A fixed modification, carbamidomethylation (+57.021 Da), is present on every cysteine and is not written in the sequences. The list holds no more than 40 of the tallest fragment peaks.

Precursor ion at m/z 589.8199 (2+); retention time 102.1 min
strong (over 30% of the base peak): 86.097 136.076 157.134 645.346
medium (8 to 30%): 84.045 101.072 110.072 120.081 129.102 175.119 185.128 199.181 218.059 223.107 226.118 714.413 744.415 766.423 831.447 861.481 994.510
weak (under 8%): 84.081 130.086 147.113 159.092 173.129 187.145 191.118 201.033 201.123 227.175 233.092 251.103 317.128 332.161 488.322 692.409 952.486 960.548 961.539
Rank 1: AIYSVGNWIR [0.99]
PTMs: none; Molecular formula: C55H83N15O14; Precursor error: +0.7 ppm; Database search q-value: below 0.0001; Residues the ladder does not order: A1-I2, G6-I9
Fragment annotation:
- y1, 175.119
- y5, 645.346
- y6, 744.415
- y7, 831.447
- y8, 994.510
- b2, 185.128
- a2, 157.134
- internal YS-CO, 223.107
- internal YS-H2O, 233.092
- internal YS, 251.103
- imm L/I, 86.097
- imm Y, 136.076
- imm W, 159.092

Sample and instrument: The analysed material came from Glycine max. Recorded for this sample: material: leaf; setting: growth chamber, vermiculite; time: 28 days after planting. Protease for the digest: trypsin. Mass spectrometer: Q Exactive HF.